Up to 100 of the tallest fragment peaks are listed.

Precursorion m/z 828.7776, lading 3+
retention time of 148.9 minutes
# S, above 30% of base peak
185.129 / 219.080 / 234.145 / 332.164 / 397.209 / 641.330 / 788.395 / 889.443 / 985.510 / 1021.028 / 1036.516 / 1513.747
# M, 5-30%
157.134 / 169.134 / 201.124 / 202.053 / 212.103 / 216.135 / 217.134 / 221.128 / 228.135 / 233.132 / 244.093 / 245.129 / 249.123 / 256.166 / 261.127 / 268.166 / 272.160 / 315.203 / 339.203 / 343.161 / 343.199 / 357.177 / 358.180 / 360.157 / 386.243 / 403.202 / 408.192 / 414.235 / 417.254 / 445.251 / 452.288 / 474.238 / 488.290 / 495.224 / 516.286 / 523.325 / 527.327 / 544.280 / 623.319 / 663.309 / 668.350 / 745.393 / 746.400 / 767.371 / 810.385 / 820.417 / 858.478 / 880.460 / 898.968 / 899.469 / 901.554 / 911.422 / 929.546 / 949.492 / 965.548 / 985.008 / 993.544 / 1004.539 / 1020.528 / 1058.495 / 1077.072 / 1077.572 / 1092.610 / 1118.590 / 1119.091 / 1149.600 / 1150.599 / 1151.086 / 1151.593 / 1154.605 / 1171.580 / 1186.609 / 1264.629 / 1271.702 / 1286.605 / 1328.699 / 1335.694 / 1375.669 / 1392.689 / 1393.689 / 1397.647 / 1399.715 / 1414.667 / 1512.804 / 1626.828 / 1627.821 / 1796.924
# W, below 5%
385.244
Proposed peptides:
- IAM(ox)LAATGLIVQDLFTFPFYSK with a sodium ion in place of a proton (+21.982 Da) (unlocalised) - 90%
Fragment assignments:
* 157.134 = a2
* 185.129 = b2
* 216.135 = y2-H2O
* 217.134 = FP-CO internal
* 219.080 = AM(ox) internal
* 221.128 = FT-CO internal
* 228.135 = VQ internal
* 233.132 = M(ox)L-CO internal
* 234.145 = y2
* 245.129 = FP internal
* 249.123 = FT internal
* 256.166 = LAA internal
* 261.127 = M(ox)L internal
* 268.166 = b3-CH4SO
* 272.160 = TGL internal
* 332.164 = b3
* 343.199 = ATGL internal
* 385.244 = TGLI internal
* 397.209 = y3
* 403.202 = AM(ox)LA internal
* 408.192 = PFY internal
* 417.254 = a4
* 445.251 = b4
* 452.288 = b5-CH4SO
* 488.290 = a5
* 495.224 = PFYS internal
* 516.286 = b5
* 523.325 = b6-CH4SO
* 544.280 = y4
* 623.319 = y5-H2O
* 641.330 = y5
* 745.393 = b8
* 788.395 = y6
* 858.478 = b9
* 889.443 = y7
* 898.968 = y15(2+)
* 899.469 = y15(2+) iso1
* 949.492 = y16(2+)
* 985.008 = y17(2+)
* 985.510 = y17(2+) iso1
* 1020.528 = y18(2+)
* 1021.028 = y18(2+) iso1
* 1036.516 = y8
* 1077.072 = y19(2+)
* 1077.572 = y19(2+) iso1
* 1118.590 = y20-CH4SO(2+)
* 1119.091 = y20-CH4SO(2+) iso1
* 1149.600 = y9
* 1150.599 = y20(2+)
* 1271.702 = b13-CH4SO
* 1286.605 = y10
* 1335.694 = b13
* 1397.647 = y11-NH3
* 1414.667 = y11
* 1513.747 = y12
* 1626.828 = y13
* 1627.821 = y13 iso1
* 1796.924 = y15

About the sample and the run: Enzyme used for proteolysis: trypsin. The experiment used Q Exactive as its mass spectrometer.